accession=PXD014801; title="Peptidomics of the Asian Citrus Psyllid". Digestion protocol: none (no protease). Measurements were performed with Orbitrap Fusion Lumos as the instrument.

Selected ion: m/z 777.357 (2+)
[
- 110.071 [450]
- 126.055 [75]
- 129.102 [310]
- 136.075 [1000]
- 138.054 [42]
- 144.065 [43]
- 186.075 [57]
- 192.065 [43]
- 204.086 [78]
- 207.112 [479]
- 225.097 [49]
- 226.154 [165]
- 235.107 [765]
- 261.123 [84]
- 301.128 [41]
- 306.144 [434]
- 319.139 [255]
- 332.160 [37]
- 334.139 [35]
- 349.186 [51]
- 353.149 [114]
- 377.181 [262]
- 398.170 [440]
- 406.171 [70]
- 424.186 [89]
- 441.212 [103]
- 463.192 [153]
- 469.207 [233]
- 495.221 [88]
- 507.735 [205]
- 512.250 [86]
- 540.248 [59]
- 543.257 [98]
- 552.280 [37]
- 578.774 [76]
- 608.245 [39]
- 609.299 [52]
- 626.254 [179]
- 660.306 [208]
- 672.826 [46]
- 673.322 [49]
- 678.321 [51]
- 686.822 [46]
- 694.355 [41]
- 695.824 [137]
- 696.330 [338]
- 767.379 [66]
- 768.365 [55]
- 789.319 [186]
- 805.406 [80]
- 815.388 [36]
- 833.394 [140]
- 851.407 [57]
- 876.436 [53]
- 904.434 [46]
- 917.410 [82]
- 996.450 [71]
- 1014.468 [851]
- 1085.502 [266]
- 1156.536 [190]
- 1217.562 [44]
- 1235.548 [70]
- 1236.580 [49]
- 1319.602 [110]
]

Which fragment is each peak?
immonium H (110.071), immonium Y (136.075), a2 (207.112), internal SH (225.097), internal PK (226.154), b2 (235.107), y2-H2O (301.128), internal AYA (306.144), y2 (319.139), internal AYAA (377.181), b3 (398.170), y3 (406.171), a4 (441.212), y4 (463.192), b4 (469.207), y8++ (507.735), a5 (512.250), b5 (540.248), y9++ (543.257), internal PKYY (552.280), y10++ (578.774), y5-H2O (608.245), internal PKYYG (609.299), y5 (626.254), y11++ (660.306), b12++ (686.822), y12++ (695.824), internal PKYYGS (696.330), y6 (789.319), y7 (917.410), y8-H2O (996.450), y8 (1014.468), y9 (1085.502), y10 (1156.536), b11-H2O (1217.562), y11 (1319.602)

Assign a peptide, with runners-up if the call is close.
YAYAAPKYYGSHY
Certainty: 99%

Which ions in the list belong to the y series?
y2, y3, y4, y5, y6, y7, y8, y9, y10, y11 and y12.

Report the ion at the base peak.
m/z: 136.075 | Ion: immonium Y | Description: the immonium ion of tyrosine

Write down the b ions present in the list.
b2, b3, b4, b5 and b12.

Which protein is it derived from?
Uncharacterized protein LOC103512796 (LOC103512796, A0A1S4EG08), residues 169 to 181; the same sequence is also encoded elsewhere (other genes: 2).